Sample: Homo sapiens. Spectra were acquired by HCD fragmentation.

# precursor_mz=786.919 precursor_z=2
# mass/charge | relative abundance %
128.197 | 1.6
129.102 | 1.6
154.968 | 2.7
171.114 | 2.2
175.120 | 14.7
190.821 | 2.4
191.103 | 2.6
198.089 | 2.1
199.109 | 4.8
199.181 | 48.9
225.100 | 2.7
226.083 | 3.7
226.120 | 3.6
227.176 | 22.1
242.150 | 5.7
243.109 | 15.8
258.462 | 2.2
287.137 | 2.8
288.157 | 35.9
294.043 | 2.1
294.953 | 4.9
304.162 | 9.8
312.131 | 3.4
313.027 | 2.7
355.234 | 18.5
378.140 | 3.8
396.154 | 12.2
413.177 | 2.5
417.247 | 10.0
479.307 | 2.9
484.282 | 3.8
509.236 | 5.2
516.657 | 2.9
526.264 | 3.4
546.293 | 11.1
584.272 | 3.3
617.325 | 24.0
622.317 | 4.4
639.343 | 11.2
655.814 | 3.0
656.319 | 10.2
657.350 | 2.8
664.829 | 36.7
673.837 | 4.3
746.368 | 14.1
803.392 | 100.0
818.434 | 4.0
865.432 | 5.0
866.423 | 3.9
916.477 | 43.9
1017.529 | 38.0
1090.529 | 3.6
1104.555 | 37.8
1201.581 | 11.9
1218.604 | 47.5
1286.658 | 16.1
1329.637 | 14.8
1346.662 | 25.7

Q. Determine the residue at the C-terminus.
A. Arginine, written R.

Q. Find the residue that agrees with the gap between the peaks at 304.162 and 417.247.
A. The two peaks differ by 113.085; this matches leucine or isoleucine (L/I), residue mass 113.084.

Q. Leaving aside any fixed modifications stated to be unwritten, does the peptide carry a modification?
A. No, nothing to report.

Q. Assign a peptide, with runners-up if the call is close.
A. IIQNSTLGEAEIER - 99%

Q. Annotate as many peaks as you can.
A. 175.120 = y1 +R | 304.162 = y2 +E | 417.247 = y3 +I | 546.293 = y4 +E | 617.325 = y5 +A | 746.368 = y6 +E | 803.392 = y7 +G | 916.477 = y8 +L | 1017.529 = y9 +T | 1104.555 = y10 +S | 1218.604 = y11 +N | 1346.662 = y12 +Q | 673.837 = y12++ | 227.176 = b2 +II | 355.234 = b3 +Q | 657.350 = b6 +NST | 287.137 = y2-NH3 | 1201.581 = y11-NH3 | 1329.637 = y12-NH3 | 664.829 = y12-H2O++ | 639.343 = b6-H2O | 199.181 = a2 | 171.114 = internal-LG | 242.150 = internal-IQ | 243.109 = internal-QN

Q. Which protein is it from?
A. Mitochondrial-processing peptidase subunit beta (PMPCB, O75439), residues 160 to 173.